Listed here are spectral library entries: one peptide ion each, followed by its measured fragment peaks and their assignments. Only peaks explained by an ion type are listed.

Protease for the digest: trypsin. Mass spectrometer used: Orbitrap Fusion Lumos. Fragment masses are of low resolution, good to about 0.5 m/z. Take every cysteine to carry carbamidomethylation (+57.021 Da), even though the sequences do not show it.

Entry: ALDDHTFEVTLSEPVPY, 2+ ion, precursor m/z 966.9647
120.03 26 imm(F)
136.06 30 imm(Y)
182.12 24 y1
185.19 38 b2
272.19 23 a3
279.14 999 y2
475.25 30 y4
524.26 22 a5
552.29 37 b5
635.27 21 b6-H2O
653.30 72 b6
782.33 33 b7-H2O
800.43 53 b7
911.38 21 b8-H2O
929.43 101 b8
930.45 24 b8 isotope
1028.44 111 b9
1029.58 24 b9 isotope
1111.55 81 b10-H2O
1129.59 38 b10
1224.59 41 b11-H2O
1242.59 40 b11
1458.70 21 b13
Confidence in the match: almost certain, 99%